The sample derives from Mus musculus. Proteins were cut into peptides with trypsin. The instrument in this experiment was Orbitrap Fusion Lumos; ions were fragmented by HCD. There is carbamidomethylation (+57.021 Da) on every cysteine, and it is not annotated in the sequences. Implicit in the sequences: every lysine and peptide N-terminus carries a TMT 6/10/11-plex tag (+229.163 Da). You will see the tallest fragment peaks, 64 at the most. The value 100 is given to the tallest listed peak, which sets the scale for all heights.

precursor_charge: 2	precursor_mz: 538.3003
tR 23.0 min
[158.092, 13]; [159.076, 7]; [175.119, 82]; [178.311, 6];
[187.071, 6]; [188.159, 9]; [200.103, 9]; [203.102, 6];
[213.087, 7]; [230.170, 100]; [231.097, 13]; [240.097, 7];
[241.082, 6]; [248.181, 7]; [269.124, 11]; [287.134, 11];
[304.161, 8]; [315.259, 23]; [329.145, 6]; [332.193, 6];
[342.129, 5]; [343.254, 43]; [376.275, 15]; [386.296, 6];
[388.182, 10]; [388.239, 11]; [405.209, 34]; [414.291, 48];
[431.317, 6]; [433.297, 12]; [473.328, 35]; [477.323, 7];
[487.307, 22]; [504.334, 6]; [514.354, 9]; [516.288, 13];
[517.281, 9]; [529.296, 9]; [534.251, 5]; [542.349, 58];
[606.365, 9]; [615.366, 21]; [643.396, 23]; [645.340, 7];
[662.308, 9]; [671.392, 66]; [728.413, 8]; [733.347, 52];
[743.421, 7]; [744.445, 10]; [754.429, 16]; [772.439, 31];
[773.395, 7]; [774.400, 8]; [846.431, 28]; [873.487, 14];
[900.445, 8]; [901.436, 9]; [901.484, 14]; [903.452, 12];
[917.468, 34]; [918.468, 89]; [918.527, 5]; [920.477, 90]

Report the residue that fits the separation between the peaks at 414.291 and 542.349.
Subtraction gives 128.058, which matches the residue mass of glutamine (Q) (128.059).

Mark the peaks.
[(175.119, "y1"), (304.161, "y2"), (405.209, "y3"), (534.251, "y4"), (662.308, "y5"), (733.347, "y6"), (343.254, "b1"), (414.291, "b2"), (542.349, "b3"), (671.392, "b4"), (772.439, "b5"), (901.484, "b6"), (158.092, "y1-17"), (287.134, "y2-17"), (388.182, "y3-17"), (754.429, "b5-18"), (315.259, "a1"), (386.296, "a2"), (514.354, "a3"), (643.396, "a4"), (744.445, "a5"), (873.487, "a6"), (529.296, "prec-18(2+)"), (200.103, "internal-AQ"), (203.102, "internal-ET-28"), (213.087, "internal-ET-18"), (231.097, "internal-ET"), (329.145, "internal-AQE"), (230.170, "cleaved tag")]

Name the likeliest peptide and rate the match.
LAQETER [very high]

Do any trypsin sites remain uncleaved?
Zero missed sites.

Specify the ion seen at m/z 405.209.
Ion y3 is the peak at m/z 405.209: the last 3 residues (TER), charge 1+.